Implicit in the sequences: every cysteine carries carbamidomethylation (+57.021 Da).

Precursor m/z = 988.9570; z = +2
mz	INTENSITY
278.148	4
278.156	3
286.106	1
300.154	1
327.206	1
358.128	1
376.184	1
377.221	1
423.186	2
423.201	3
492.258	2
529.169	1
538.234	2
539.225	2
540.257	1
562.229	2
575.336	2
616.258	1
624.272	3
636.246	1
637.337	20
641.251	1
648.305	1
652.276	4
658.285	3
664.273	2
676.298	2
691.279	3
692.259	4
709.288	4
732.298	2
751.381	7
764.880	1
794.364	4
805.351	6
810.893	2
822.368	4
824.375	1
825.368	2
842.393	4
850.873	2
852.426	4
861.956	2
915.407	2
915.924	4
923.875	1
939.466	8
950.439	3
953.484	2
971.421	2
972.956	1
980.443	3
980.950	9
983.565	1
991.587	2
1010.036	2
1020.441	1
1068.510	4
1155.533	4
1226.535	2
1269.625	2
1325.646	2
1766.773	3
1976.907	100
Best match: FFQDNGLSESTNPYVMK
Estimated probability: 99%
Alternative assignments: none in contention
PTMs: none
Molecular formula: C88H129N21O29S
Error: +0.4 ppm
Share of listed intensity explained: 69%
Source protein: DnaJ-like chaperone JEM1 (JEM1, P40358)
Residues: 471-487
Order not fixed by the main ion series: F2-Q3, P13-Y14, M16-K17
Peak identities: y(2) (278.156), y(3) (377.221), b(3) (423.201), b(4) (538.234), a(5) (624.272), y(5) (637.337), b(5) (652.276), b(6)-H2O (691.279), b(6)-NH3 (692.259), b(6) (709.288), y(6) (751.381), b(7)-NH3 (805.351), b(7) (822.368), y(7) (852.426), y(16)++ (915.407), y(8) (939.466), precursor-NH3++ (980.443), b(9)-H2O (1020.441), y(9) (1068.510), y(10) (1155.533), b(11) (1226.535), y(12) (1325.646), precursor (1976.907)

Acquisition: The sample is from Saccharomyces cerevisiae. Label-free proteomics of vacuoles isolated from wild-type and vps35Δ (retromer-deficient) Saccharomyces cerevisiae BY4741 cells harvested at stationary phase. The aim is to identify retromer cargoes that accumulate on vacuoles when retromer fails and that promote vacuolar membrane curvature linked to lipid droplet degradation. Recorded for this sample: strain: BY4741; material: isolated vacuoles; genotype: vps35 deletion; time: stationary phase. Digestion protease: trypsin.